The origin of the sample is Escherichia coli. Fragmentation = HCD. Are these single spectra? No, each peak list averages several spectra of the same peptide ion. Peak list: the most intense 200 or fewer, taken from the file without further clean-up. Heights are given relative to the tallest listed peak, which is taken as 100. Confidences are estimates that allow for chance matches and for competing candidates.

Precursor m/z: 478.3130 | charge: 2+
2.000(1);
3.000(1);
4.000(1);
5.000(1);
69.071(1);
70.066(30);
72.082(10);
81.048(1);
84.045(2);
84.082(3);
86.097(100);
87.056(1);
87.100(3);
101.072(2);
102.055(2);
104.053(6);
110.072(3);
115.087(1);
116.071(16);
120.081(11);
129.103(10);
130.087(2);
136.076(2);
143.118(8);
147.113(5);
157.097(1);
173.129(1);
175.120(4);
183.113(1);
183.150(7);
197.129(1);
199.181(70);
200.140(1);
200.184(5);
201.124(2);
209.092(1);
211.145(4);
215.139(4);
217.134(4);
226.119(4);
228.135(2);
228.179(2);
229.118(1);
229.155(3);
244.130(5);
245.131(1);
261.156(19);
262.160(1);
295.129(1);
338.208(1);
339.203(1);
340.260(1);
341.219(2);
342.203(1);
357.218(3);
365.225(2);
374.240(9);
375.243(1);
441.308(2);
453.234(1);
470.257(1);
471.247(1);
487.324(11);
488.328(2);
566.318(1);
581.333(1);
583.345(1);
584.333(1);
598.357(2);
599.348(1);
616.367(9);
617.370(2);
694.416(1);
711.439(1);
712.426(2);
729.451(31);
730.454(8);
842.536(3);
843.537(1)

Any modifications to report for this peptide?
No, there is none to report.

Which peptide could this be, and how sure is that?
1) LILELLNK: secure

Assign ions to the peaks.
147.113: y1, 261.156: y2, 374.240: y3, 487.324: y4, 616.367: y5, 729.451: y6, 842.536: y7, 340.260: b3, 129.103: y1-H2O, 130.087: y1-NH3, 244.130: y2-NH3, 598.357: y5-H2O, 711.439: y6-H2O, 712.426: y6-NH3, 199.181: a2, 200.140: internal-LN-CO, 228.135: internal-LN, 341.219: internal-LLN, 470.257: internal-ELLN, 84.045: imm. E-H2O, 84.082: imm. K-NH3, 86.097: imm. L/I, 87.056: imm. N, 102.055: imm. E, 87.100: imm. L/I isotope, 200.184: a2 isotope, 245.131: y2-NH3 isotope, 262.160: y2 isotope, 375.243: y3 isotope, 488.328: y4 isotope, 617.370: y5 isotope, 730.454: y6 isotope, 843.537: y7 isotope

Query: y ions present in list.
y1, y2, y3, y4, y5, y6 and y7.

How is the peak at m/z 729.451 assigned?
What appears at m/z 729.451 is y6, namely the last 6 residues (LELLNK), charge 1+.

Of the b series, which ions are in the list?
b3.